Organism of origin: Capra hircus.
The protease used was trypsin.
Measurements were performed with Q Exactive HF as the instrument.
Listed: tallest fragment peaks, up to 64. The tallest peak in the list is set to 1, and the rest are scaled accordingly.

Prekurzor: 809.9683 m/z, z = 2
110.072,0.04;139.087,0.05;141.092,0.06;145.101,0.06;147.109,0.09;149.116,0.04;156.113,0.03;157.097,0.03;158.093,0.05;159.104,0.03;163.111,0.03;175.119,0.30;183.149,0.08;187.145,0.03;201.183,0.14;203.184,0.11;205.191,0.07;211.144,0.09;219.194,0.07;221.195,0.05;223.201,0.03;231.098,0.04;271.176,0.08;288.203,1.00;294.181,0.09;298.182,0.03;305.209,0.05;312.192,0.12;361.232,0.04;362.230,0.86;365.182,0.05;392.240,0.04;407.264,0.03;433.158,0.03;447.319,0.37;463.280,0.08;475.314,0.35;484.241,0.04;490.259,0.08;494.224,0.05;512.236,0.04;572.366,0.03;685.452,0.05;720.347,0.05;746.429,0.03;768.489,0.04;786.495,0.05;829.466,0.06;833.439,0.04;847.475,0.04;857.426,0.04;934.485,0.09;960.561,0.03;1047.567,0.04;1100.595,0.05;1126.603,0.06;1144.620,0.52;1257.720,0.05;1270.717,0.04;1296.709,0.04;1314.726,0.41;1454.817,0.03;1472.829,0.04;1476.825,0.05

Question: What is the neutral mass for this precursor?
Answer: The m/z less the proton mass (1.00728), all multiplied by 2, is 1617.922 Da.

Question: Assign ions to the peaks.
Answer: y1-NH3 (158.093); y1 (175.119); int LP-CO (183.149); int LP (211.144); int TE (231.098); y2-NH3 (271.176); y2 (288.203); int PIT-H2O (294.181); intact tag (305.209); int PIT (312.192); b1 (362.230); int TESD (433.158); a2 (447.319); b2 (475.314); y4 (490.259); b3 (572.366); b4 (685.452); y6 (720.347); b5-H2O (768.489); b5 (786.495); y7 (833.439); y8 (934.485); y9 (1047.567); y10-H2O (1126.603); y10 (1144.620); y11 (1257.720)

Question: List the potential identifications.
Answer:
- (+304.21)-GLPITITESDIR (very high)